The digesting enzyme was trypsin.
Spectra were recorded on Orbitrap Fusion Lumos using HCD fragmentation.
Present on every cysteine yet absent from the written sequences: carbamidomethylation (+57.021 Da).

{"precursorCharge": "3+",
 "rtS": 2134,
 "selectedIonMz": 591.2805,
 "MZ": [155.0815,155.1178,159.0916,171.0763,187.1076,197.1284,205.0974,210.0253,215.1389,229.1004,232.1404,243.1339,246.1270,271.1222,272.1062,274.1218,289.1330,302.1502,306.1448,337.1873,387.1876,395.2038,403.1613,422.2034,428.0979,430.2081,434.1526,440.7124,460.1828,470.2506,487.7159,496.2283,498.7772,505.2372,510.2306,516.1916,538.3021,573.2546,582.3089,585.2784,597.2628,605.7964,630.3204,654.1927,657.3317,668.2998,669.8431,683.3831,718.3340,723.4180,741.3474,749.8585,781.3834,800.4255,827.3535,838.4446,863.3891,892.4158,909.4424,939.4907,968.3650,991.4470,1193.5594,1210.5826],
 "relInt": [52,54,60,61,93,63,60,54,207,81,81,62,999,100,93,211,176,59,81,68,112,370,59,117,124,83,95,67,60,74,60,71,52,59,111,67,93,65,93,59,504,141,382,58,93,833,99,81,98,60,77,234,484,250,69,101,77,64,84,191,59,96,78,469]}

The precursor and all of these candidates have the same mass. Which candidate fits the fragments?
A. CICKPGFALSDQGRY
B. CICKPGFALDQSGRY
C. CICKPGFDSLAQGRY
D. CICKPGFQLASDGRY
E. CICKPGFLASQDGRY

Candidate D.

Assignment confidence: 99%
Peak assignments: 395.20 y3, 510.23 y4, 597.26 y5, 668.30 y6, 781.38 y7, 909.44 y8, 1210.58 y11, 605.80 y11^2+, 669.84 y12^2+, 749.86 y13^2+, 274.12 b2, 434.15 b3, 863.39 b7, 991.45 b8, 496.23 b8^2+, 892.42 y8-17, 1193.56 y11-17, 741.35 y13-17^2+, 487.72 b8-17^2+, 246.13 a2, 585.28 precursor-18^3+, 155.08 int(PG), 205.10 int(GF), 289.13 int(CK), 302.15 int(PGF), 387.19 int(LASD), 430.21 int(PGFQ)